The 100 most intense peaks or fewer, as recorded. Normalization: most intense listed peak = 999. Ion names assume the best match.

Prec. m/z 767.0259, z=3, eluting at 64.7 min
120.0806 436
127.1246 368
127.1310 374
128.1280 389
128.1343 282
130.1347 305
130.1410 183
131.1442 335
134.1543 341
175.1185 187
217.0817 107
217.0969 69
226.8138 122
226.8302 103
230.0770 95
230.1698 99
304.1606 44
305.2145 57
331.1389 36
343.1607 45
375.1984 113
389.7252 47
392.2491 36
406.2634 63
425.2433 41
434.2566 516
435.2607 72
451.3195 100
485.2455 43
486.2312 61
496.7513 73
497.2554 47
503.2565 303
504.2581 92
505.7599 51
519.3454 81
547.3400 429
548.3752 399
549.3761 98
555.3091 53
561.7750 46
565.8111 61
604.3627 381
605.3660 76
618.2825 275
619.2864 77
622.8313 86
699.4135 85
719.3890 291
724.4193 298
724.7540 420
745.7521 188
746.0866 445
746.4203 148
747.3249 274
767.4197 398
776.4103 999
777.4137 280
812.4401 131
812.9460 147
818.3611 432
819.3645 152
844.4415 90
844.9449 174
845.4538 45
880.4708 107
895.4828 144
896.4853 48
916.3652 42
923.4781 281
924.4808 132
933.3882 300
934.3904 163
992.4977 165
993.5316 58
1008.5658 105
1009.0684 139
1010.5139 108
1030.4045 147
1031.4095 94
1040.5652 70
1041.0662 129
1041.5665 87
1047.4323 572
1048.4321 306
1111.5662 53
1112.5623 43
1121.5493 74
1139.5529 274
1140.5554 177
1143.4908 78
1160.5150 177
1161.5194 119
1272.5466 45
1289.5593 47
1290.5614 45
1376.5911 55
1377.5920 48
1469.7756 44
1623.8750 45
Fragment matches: 120.0806 F immonium | 127.1246 reporter ion | 127.1310 reporter ion | 128.1280 reporter ion | 128.1343 reporter ion | 130.1347 reporter ion | 130.1410 reporter ion | 131.1442 reporter ion | 134.1543 reporter ion | 175.1185 y1 | 217.0817 int SE | 230.0770 int ND | 304.1606 y2 | 305.2145 intact tag | 343.1607 int LND | 375.1984 y3 | 406.2634 a1 | 434.2566 b1 | 435.2607 b1 M+1 | 485.2455 y4-H2O | 486.2312 y4-NH3 | 503.2565 y4 | 504.2581 y4 M+1 | 519.3454 a2 | 547.3400 b2 | 604.3627 b3 | 605.3660 b3 M+1 | 618.2825 y5 | 619.2864 y5 M+1 | 719.3890 b4 | 747.3249 y6 | 776.4103 b5 | 777.4137 b5 M+1 | 818.3611 y7 | 819.3645 y7 M+1 | 895.4828 a6 | 896.4853 a6 M+1 | 916.3652 y8-NH3 | 923.4781 b6 | 924.4808 b6 M+1 | 933.3882 y8 | 934.3904 y8 M+1 | 992.4977 b7-H2O | 1010.5139 b7 | 1030.4045 y9-NH3 | 1031.4095 y9-NH3 M+1 | 1047.4323 y9 | 1048.4321 y9 M+1 | 1121.5493 b8-H2O | 1139.5529 b8 | 1140.5554 b8 M+1 | 1143.4908 y10-NH3 | 1160.5150 y10 | 1161.5194 y10 M+1 | 1289.5593 y11 | 1290.5614 y11 M+1 | 1376.5911 y12 | 1377.5920 y12 M+1
Suggested sequence: [TMTpro]-EIGN[Deamidated]GFSELNDAEDQAER, 99%
Modified residues: a TMTpro tag on the N-terminus and deamidation on N4; Elemental formula: C89[13C]7H148N24[15N]2O39; Precursor error: -0.6 ppm; Share of listed intensity explained: 71%; Bonds covered: 17 of 17; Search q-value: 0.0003; Measured neutral mass: 2298.056 Da

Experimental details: The peptides come from proteins digested with trypsin. Source instrument: Orbitrap Fusion Lumos.